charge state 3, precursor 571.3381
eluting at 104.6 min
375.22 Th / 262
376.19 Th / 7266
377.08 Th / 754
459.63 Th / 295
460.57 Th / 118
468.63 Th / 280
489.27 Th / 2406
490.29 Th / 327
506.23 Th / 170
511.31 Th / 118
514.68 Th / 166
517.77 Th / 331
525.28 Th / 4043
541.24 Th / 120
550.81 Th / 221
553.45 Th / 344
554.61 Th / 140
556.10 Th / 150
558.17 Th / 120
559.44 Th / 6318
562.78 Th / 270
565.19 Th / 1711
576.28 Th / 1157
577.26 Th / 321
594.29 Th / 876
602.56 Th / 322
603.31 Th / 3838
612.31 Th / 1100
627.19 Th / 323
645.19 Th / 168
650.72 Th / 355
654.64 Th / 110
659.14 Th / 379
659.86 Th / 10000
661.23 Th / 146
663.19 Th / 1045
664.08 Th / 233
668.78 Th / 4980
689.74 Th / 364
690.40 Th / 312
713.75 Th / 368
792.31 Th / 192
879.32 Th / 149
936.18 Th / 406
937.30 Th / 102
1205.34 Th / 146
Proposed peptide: [+229.1629]-SLFGGTSGLSSLK[+229.1629]
Confidence in the match: firm
PTMs: a TMT 6/10/11-plex tag on the N-terminus and a TMT 6/10/11-plex tag on K13
Molecular formula: C71[13C]8H132N16[15N]2O23
Matched intensity: 74%
Taxon: Mus musculus
Observed mass: 1710.992 Da
Interpreted peaks:
  376.19 y1
  377.08 y1 isotope
  459.63 b8-H2O++
  468.63 b8++
  489.27 y2
  490.29 y2 isotope
  525.28 b9++
  565.19 precursor-H2O+++
  576.28 y3
  603.31 b11-H2O++
  612.31 b11++
  659.86 b12-H2O++
  663.19 y4
  664.08 y4 isotope
  668.78 b12++
  792.31 b6

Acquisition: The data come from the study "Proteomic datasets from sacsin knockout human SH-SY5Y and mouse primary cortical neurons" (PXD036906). Organism(s): Mus musculus. For digestion, trypsin was used. Frag. method: CID. The fragment scans are low resolution (about ±0.5 m/z).